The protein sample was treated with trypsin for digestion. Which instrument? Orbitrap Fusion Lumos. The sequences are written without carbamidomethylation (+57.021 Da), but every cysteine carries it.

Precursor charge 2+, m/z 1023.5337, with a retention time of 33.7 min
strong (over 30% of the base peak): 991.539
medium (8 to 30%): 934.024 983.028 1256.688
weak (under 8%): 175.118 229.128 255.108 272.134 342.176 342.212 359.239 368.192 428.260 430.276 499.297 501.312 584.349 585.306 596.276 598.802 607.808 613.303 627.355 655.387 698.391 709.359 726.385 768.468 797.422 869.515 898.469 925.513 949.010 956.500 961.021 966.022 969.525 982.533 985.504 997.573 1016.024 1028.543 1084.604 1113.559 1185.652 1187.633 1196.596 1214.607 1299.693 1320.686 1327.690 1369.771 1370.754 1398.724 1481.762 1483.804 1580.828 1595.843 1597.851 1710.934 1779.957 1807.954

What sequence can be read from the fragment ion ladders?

The 2+ precursor at m/z 1023.5337 corresponds to a neutral mass of 2045.053 Da.

y ions, from the C-terminus, starting at water plus a proton (19.018):
y1 175.118: +156.100 = R
y3 359.239: +184.121 = tentatively A + L/I, order unknown
y4 430.276: +71.037 = A
y5 501.312: +71.036 = A
y 1320.686: +819.374 = residues not identified by this step
Whole peptide (MH+) minus the last y ion: 725.37 = residues not identified by this step

b series, N-terminal residue first, counted from a proton (1.007):
b2 272.134: +271.127 = tentatively D + R, order unknown
b 613.303: +341.169 = residues not identified by this step
b 726.385: +113.082 = L/I
b 797.422: +71.037 = A
b 898.469: +101.047 = T
b 985.504: +87.035 = S
b 1113.559: +128.055 = Q
b 1214.607: +101.048 = T
b 1327.690: +113.083 = L/I
b 1398.724: +71.034 = A

Across the two ladders, b 1398.724 to the complement of y 501.312: 147.03 = M(+15.99)

These steps get as far as [gap 271.127][gap 341.169]LATSQTLAM[+15.9949]AA[gap 184.121]R, leaving the gaps open. Leu and Ile weigh the same, so both are written L.

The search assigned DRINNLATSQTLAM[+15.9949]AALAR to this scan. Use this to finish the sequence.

DR accounts for the 271.127 gap (calc. 271.128).
INN accounts for the 341.169 gap (calc. 341.170).
LA accounts for the 184.121 gap (calc. 184.121).
Total: 2045.069 Da calculated, 2045.053 Da from the precursor.

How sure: 0.99
Peak annotations:
y1: 175.118
y3: 359.239
y4: 430.276
y5: 501.312
y13: 1320.686
y18^2+: 966.022
b2: 272.134
b5: 613.303
b6: 726.385
b7: 797.422
b8: 898.469
b9: 985.504
b10: 1113.559
b11: 1214.607
b11^2+: 607.808
b12: 1327.690
b13: 1398.724
y2-NH3: 229.128
y3-NH3: 342.212
y6-CH4SO: 584.349
y7-CH4SO: 655.387
y8-CH4SO: 768.468
y9-CH4SO: 869.515
y10-CH4SO: 997.573
y11-CH4SO: 1084.604
y12-CH4SO: 1185.652
y13-CH4SO: 1256.688
y14-CH4SO: 1369.771
y16-CH4SO: 1597.851
y17-CH4SO: 1710.934
y18-CH4SO^2+: 934.024
b2-NH3: 255.108
b3-NH3: 368.192
b5-NH3: 596.276
b6-NH3: 709.359
b11-H2O: 1196.596
b11-H2O^2+: 598.802
b14-CH4SO: 1481.762
b18-CH4SO: 1807.954
a5: 585.306
a6: 698.391
a12: 1299.693
precursor-CH4SO^2+: 991.539